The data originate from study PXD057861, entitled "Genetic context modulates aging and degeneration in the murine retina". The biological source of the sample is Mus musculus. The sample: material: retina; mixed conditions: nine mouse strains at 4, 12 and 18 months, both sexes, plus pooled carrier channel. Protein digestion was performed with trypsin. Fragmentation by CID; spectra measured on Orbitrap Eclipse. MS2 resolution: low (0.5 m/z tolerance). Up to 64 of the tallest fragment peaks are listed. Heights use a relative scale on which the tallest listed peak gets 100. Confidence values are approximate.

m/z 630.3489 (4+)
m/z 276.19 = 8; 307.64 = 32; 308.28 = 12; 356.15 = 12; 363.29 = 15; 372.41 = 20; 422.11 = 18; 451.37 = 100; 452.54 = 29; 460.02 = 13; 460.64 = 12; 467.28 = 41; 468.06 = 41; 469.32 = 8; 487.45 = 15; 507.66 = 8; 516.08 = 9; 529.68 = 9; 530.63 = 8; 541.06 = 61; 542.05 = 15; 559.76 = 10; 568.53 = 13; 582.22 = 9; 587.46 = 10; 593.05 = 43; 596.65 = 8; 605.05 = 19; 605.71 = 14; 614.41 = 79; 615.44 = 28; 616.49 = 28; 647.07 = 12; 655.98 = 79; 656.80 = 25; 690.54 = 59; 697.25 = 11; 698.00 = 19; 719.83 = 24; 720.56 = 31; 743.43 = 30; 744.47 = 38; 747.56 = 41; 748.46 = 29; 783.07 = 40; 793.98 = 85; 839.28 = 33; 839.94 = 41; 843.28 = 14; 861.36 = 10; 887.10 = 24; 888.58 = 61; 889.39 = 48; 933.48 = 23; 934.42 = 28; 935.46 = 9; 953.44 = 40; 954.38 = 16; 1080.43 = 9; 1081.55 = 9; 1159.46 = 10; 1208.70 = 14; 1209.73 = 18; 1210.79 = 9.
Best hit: [+304.2071]-EISLWFQPEELVEYK[+304.2071] [99%]
Mods: a TMTpro tag on the N-terminus and a TMTpro tag on K15
Calculated mass: 2517.3652 Da
Error: +0.5 ppm
Intensity explained: 39%
Bond coverage: 8 of 14
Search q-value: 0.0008
Source protein: Nucleoside diphosphate kinase A (Nme1, P15532)
Ions assigned: 307.64 = y2++, 372.41 = y3++, 451.37 = y1, 452.54 = y1 isotope, 605.05 = b7++, 614.41 = y2, 615.44 = y2 isotope, 647.07 = y8-H2O++, 655.98 = y8++, 719.83 = y9++, 743.43 = y3, 747.56 = b4, 839.28 = b11++, 888.58 = b12++, 933.48 = b5, 953.44 = b13++, 1208.70 = b7